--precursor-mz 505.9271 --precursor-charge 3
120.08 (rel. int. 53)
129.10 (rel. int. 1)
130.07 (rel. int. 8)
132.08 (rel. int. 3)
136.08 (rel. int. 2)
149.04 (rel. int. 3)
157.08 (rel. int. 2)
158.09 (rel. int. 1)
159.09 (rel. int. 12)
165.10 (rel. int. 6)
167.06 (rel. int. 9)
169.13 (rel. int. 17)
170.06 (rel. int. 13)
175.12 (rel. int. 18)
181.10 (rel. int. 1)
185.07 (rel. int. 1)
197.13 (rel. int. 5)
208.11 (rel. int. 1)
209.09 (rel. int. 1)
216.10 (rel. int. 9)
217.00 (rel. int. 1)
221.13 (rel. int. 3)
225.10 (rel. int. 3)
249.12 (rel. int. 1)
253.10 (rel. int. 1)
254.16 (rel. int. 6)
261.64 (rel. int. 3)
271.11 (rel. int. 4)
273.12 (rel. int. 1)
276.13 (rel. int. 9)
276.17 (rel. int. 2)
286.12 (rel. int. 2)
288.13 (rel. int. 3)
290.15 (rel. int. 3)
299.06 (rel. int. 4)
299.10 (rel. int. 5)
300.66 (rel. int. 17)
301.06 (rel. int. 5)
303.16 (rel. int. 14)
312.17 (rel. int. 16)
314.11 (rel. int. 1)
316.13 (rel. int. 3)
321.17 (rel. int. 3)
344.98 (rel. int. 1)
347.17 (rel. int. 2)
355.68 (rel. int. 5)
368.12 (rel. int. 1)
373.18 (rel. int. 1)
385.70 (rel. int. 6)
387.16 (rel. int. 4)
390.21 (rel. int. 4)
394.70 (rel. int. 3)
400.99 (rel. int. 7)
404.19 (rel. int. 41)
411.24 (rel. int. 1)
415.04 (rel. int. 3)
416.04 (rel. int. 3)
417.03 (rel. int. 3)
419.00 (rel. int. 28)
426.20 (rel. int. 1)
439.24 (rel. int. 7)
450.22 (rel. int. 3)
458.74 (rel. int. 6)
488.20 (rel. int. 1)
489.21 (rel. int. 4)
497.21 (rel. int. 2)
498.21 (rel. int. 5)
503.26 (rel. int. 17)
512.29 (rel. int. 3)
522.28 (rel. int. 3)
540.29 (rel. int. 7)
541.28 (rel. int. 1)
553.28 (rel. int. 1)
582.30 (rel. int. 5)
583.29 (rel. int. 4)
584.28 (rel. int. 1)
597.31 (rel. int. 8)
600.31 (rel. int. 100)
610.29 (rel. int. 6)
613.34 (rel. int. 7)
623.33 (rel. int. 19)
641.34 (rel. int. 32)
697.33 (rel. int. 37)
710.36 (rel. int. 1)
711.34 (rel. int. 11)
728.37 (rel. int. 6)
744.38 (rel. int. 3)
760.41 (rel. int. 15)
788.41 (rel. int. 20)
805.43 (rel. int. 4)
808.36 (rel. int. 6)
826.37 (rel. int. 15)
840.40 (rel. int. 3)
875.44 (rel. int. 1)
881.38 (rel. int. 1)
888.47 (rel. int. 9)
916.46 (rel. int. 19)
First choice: RPGQTTFQPVGGDR [99%]
Modified residues: none
Error: +0.3 ppm
Intensity explained: 65%
Backbone bonds with an ion: 10 of 13
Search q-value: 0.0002
Residues whose order the peaks leave open: R1-P2, G3-Q4, G12-D13
Fragment ions:
- 175.12: y1
- 347.17: y3
- 404.19: y4
- 503.26: y5
- 600.31: y6
- 300.66: y6(2+)
- 728.37: y7
- 875.44: y8
- 254.16: b2
- 439.24: b4
- 540.29: b5
- 641.34: b6
- 321.17: b6(2+)
- 788.41: b7
- 394.70: b7(2+)
- 916.46: b8
- 458.74: b8(2+)
- 158.09: y1-NH3
- 273.12: y2-NH3
- 387.16: y4-NH3
- 582.30: y6-H2O
- 583.29: y6-NH3
- 710.36: y7-H2O
- 711.34: y7-NH3
- 355.68: y7-H2O(2+)
- 522.28: b5-H2O
- 261.64: b5-H2O(2+)
- 623.33: b6-H2O
- 312.17: b6-H2O(2+)
- 385.70: b7-H2O(2+)
- 450.22: b8-NH3(2+)
- 411.24: a4
- 512.29: a5
- 613.34: a6
- 760.41: a7
- 888.47: a8
- 169.13: internal PV-CO
- 197.13: internal PV
- 221.13: internal TF-CO
- 249.12: internal TF
- 276.13: internal FQ
- 426.20: internal PVGGD
- 120.08: imm(F)
Looks chimeric with: WESGYNTR, charge 2, m/z 506.73; its peaks: y2 276.17, b2 316.13, y3 390.21, y4 553.28, y5 610.29, y6 697.33, y7 826.37

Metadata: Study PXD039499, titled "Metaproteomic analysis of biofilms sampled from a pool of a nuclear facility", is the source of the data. Recorded for this sample: organism: biofilm bacterial community (Sphingomonas, Caulobacter, Acidovorax); material: biofilm scraped from pool wall; setting: storage pool for radioactive materials in a nuclear facility. For digestion, trypsin was used. Acquisition was done on Q Exactive HF.